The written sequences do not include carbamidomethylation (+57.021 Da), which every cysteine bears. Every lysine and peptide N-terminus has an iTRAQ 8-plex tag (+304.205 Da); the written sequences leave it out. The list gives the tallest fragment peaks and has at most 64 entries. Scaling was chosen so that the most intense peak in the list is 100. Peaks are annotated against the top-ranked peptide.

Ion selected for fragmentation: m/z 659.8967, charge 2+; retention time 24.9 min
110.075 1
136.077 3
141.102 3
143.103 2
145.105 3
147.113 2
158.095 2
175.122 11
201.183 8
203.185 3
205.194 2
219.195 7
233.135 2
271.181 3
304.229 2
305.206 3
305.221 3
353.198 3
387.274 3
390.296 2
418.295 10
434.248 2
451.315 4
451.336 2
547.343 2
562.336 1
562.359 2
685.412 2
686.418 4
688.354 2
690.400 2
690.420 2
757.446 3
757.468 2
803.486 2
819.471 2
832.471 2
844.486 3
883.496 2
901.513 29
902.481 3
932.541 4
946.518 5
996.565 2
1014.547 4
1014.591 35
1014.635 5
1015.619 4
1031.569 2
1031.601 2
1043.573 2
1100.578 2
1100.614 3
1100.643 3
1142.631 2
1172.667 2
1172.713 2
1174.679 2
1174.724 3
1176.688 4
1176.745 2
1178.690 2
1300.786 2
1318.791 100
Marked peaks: y(1) at 175.122 | y(3) at 387.274 | y(6) at 686.418 | y(7) at 757.446 | y(8) at 844.486 | y(9) at 901.513 | b(1) at 418.295 | b(3) at 562.359 | b(5) at 690.400 | b(6) at 803.486 | b(7) at 932.541 | b(8) at 1031.601 | y(1)-NH3 at 158.095 | y(2)-NH3 at 271.181 | y(9)-H2O at 883.496 | a(1) at 390.296 | prec at 1318.791
Plausible peptides:
#1 LGSAGIEVLR [99%]
PTMs: only the fixed ones | Chemical formula: C51[13C]7H103N16[15N]O17 | Bond coverage: 9 of 9 | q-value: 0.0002 | Order taken from the database: none

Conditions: Taxonomy: Arachis hypogaea. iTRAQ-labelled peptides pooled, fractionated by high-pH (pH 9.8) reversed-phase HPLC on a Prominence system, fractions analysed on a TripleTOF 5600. Conditions of this sample: run type: fraction series; material: shell; extract: high-pH reversed-phase peptide fraction; itraq channels: mixed treatment conditions. Digested with trypsin. Data were collected on TripleTOF 5600.